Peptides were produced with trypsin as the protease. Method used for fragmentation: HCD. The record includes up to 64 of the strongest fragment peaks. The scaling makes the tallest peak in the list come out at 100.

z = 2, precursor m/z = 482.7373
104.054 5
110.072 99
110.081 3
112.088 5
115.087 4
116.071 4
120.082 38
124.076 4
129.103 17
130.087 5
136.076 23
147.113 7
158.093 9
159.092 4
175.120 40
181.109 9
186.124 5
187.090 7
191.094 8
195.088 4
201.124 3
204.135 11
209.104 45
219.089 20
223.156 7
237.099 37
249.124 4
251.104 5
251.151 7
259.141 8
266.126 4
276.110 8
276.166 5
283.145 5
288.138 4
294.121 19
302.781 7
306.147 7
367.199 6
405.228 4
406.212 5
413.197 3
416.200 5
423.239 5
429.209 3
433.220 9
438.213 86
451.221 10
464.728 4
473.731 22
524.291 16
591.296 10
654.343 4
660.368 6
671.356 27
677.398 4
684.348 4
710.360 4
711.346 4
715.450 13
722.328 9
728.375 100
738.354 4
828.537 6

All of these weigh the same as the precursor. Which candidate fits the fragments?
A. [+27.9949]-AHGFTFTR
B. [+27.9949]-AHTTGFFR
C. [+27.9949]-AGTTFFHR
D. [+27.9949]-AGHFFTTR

Option A. b and y ions matched to peaks: 9 for A, 4 for B, 2 for C and 6 for D.

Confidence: strong, 85%
Marked peaks: y1 +R at 175.120; y2 +T at 276.166; y3 +F at 423.239; y4 +T at 524.291; y5 +F at 671.356; y6 +G at 728.375; y7(2+) +H at 433.220; b2 +[+27.9949]-AH at 237.099; b3 +G at 294.121; y1-NH3 at 158.093; y2-NH3 at 259.141; y3-H2O at 405.228; y3-NH3 at 406.212; y6-H2O at 710.360; y6-NH3 at 711.346; b2-H2O at 219.089; b3-H2O at 276.110; a2 at 209.104; a3 at 266.126; p-H2O(2+) at 473.731; HG internal at 195.088; FT internal at 249.124; GFT-H2O internal at 288.138; GFT internal at 306.147; imm H at 110.072; imm R-NH3 at 112.088; imm F at 120.082